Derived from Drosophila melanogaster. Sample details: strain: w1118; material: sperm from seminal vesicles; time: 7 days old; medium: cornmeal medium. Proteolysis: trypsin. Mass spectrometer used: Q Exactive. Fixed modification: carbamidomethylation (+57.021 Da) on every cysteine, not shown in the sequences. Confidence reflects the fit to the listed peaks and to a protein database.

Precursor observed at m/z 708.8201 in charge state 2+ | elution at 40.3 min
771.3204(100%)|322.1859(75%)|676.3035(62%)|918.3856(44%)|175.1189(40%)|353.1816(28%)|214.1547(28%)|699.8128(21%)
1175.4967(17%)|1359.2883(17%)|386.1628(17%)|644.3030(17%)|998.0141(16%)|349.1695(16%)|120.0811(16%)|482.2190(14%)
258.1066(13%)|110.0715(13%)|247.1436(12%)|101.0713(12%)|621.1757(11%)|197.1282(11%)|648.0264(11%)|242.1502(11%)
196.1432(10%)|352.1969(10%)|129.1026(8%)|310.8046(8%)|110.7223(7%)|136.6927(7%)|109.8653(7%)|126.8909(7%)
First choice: QLQEFPSCHDR, probability 0.90
Formula: C59H89N19O20S; Precursor mass error: +0.3 ppm; Matched intensity: 56%; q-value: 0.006; Taxon: Drosophila melanogaster; Observed mass: 1415.626 Da; Residues whose order the peaks leave open: Q1-L2, Q3-E4, P6-D10
Fragment assignments:
101.0713  a(1)
110.0715  Imm-H
120.0811  Imm-F
175.1189  y(1)
214.1547  a(2)
242.1502  b(2)
258.1066  internal QE
352.1969  b(3)-H2O
353.1816  b(3)-NH3
386.1628  y(6) 2+
482.2190  b(4)-NH3
699.8128  prec-H2O 2+
771.3204  y(6)
918.3856  y(7)
1175.4967  y(9)